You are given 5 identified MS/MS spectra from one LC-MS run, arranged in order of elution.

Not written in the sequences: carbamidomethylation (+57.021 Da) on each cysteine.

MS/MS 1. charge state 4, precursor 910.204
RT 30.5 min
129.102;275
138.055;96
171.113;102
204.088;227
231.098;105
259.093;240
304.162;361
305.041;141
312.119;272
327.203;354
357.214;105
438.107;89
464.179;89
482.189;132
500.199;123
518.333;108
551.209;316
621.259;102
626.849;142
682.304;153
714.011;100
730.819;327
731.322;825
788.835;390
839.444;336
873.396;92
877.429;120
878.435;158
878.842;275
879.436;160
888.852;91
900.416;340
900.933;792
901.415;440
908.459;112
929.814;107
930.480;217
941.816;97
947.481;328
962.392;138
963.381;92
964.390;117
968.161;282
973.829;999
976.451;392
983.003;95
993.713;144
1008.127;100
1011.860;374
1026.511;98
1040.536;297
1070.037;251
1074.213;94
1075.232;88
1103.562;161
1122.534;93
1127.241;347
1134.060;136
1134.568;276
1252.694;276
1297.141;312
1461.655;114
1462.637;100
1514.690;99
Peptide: EEASTSLPTKPTQGASSASEPQEAPPKPAEDKKKD with an M+1 precursor
Match confidence: 0.90
PTMs: none
Molecular formula: C153H250N42O60
Organism: Homo sapiens
Measured neutral mass: 3636.787 Da (M+1 peak)
Assigned peaks:
518.33,y4
930.48,y8
1252.69,y11 +PPK
626.85,y11^2
839.44,y15^2
947.48,y17^2 +SE
983.00,y18^2 +A
1026.51,y19^2 +S
1070.04,y20^2 +S
1134.06,y22^2 +GA
1297.14,y25^2 +PTQ
973.83,y28^3 +PTK
1040.54,y30^3 +SL
1074.21,y31^3 +T
259.09,b2 +EE
312.12,b3-H2O
500.20,b5-H2O
231.10,a2
327.20,PTK internal
1134.57,y22^2 isotope

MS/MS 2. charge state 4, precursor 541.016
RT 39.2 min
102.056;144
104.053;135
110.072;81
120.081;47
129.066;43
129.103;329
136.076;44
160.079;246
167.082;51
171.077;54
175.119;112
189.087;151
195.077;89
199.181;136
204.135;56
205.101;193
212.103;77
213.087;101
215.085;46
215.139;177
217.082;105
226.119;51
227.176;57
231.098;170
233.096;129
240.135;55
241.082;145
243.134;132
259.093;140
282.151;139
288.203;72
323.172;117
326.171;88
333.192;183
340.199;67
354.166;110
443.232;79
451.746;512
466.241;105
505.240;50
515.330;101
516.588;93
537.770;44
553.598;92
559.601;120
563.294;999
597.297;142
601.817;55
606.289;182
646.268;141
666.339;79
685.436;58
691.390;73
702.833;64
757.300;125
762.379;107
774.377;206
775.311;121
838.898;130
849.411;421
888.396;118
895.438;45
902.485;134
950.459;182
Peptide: Q(+0.98)EILESEEKGDPNKPSGFR
Match confidence: 0.99
PTMs: deamidation on Q1
Molecular formula: C92H145N25O35
Organism: Homo sapiens
Measured neutral mass: 2160.035 Da
Assigned peaks:
175.12,y1 +R
466.24,y4 +SGF
563.29,y5 +P
282.15,y5^2
691.39,y6 +K
902.49,y8 +PN
451.75,y8^2
537.77,y10^2 +GD
601.82,y11^2 +K
666.34,y12^2 +E
774.38,y14^2 +SE
516.59,y14^3
838.90,y15^2 +E
559.60,y15^3
895.44,y16^2 +L
597.30,y16^3
259.09,b2 +Q(+0.98)E
443.23,y8-NH3^2
241.08,b2-H2O
354.17,b3-H2O
102.06,a1
231.10,a2
189.09,ES-CO internal
199.18,IL-CO internal
212.10,PN internal
213.09,DP internal
215.14,EI-CO internal
217.08,ES internal
227.18,IL internal
243.13,EI internal
340.20,PNK internal
120.08,imm(F)

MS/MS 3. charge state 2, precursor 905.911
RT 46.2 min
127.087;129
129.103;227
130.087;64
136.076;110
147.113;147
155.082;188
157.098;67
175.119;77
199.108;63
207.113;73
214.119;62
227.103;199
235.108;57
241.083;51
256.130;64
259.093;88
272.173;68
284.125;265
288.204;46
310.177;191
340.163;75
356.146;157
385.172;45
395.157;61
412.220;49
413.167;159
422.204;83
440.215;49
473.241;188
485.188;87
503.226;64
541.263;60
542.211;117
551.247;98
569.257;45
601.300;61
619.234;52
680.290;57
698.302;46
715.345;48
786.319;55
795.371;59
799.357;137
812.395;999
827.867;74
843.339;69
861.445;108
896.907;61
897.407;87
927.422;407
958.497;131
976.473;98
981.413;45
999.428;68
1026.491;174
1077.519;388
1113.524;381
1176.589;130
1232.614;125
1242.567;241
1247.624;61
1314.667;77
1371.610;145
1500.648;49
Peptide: GVGPEEESVDPNQYYK
Match confidence: 0.99
PTMs: none
Molecular formula: C79H115N19O30
Organism: Homo sapiens
Measured neutral mass: 1809.807 Da
Assigned peaks:
147.11,y1 +K
310.18,y2 +Y
473.24,y3 +Y
601.30,y4 +Q
715.35,y5 +N
812.40,y6 +P
927.42,y7 +D
1026.49,y8 +V
1113.52,y9 +S
1242.57,y10 +E
1371.61,y11 +E
1500.65,y12 +E
799.36,y13^2 +P
827.87,y14^2 +G
157.10,b2 +GV
214.12,b3 +G
440.22,b5 +PE
569.26,b6 +E
698.30,b7 +E
999.43,b10 +SVD
130.09,y1-NH3
795.37,y6-NH3
422.20,b5-H2O
551.25,b6-H2O
680.29,b7-H2O
981.41,b10-H2O
129.10,a2
412.22,a5
541.26,a6
896.91,precursor-H2O^2
897.41,precursor-NH3^2
127.09,GP-CO internal
155.08,GP internal
199.11,PE-CO internal
227.10,PE internal
241.08,EE-H2O internal
259.09,EE internal
284.13,GPE internal
340.16,PNQ internal
356.15,PEE internal
413.17,GPEE internal
485.19,PEEE internal
503.23,PNQY internal
136.08,imm(Y)

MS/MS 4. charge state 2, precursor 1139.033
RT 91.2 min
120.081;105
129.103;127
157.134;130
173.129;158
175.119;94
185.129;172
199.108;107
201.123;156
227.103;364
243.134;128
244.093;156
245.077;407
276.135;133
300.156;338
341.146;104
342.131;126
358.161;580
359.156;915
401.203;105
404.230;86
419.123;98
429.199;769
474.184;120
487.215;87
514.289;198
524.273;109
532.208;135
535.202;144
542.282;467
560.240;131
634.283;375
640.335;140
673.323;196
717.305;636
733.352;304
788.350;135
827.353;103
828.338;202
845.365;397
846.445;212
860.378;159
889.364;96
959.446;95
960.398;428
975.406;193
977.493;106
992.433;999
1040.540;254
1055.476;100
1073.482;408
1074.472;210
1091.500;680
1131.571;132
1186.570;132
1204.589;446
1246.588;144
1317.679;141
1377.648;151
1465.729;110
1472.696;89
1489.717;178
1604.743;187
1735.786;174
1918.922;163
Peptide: ALDELMDGDIIVFQKDDPEN
Match confidence: 0.99
PTMs: none
Molecular formula: C98H153N23O37S
Organism: Homo sapiens
Measured neutral mass: 2276.051 Da
Assigned peaks:
359.16,y3 +PEN
474.18,y4 +D
717.31,y6 +KD
992.43,y8 +FQ
1091.50,y9 +V
1204.59,y10 +I
1317.68,y11 +I
1489.72,y13 +GD
1604.74,y14 +D
1735.79,y15 +M
185.13,b2 +AL
300.16,b3 +D
429.20,b4 +E
542.28,b5 +L
673.32,b6 +M
788.35,b7 +D
845.37,b8 +G
960.40,b9 +D
1073.48,b10 +I
1186.57,b11 +I
1918.92,b17
244.09,y2-H2O
245.08,y2-NH3
341.15,y3-H2O
342.13,y3-NH3
828.34,y7-NH3
975.41,y8-NH3
1074.47,y9-NH3
1472.70,y13-NH3
524.27,b5-H2O
827.35,b8-H2O
1055.48,b10-H2O
157.13,a2
401.20,a4
514.29,a5
199.11,PE-CO internal
227.10,PE internal
243.13,EL internal
276.14,FQ internal
358.16,LDE internal
404.23,FQK internal
419.12,MDGD internal
487.22,QKDD internal
120.08,imm(F)

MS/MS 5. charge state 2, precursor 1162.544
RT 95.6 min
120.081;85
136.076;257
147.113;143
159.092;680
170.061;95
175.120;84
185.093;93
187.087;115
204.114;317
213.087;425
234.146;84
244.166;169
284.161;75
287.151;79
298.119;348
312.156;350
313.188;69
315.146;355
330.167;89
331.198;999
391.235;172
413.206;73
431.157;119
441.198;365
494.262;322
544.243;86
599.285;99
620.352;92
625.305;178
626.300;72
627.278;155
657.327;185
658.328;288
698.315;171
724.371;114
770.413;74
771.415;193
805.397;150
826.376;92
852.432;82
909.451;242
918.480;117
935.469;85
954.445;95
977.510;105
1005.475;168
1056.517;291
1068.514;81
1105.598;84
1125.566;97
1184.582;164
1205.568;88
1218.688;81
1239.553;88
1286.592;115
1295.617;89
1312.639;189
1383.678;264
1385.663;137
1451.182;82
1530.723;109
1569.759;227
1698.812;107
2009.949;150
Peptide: WQPDVEWAQQFGGAVMYPSK
Match confidence: 0.99
PTMs: none
Molecular formula: C108H150N26O30S
Organism: Homo sapiens
Measured neutral mass: 2323.073 Da
Assigned peaks:
147.11,y1 +K
234.15,y2 +S
331.20,y3 +P
494.26,y4 +Y
625.31,y5 +M
724.37,y6 +V
852.43,y8 +GA
909.45,y9 +G
1056.52,y10 +F
1184.58,y11 +Q
1312.64,y12 +Q
1383.68,y13 +A
1569.76,y14 +W
1698.81,y15 +E
2009.95,y18 +PDV
1005.48,y18^2
315.15,b2 +WQ
626.30,b5 +PDV
313.19,y3-H2O
1295.62,y12-NH3
298.12,b2-NH3
287.15,a2
185.09,PS internal
213.09,PD internal
312.16,PDV internal
441.20,PDVE internal
627.28,PDVEW internal
698.32,PDVEWA internal
120.08,imm(F)
136.08,imm(Y)
159.09,imm(W)

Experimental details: Material from Homo sapiens was analysed. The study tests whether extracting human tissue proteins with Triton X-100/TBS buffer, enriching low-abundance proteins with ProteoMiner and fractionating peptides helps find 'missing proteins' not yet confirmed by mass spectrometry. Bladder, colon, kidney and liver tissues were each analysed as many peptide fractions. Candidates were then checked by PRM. Sample conditions: material: bladder tissue; method: LC-MS/MS, Q Exactive HF. The method of fragmentation was HCD.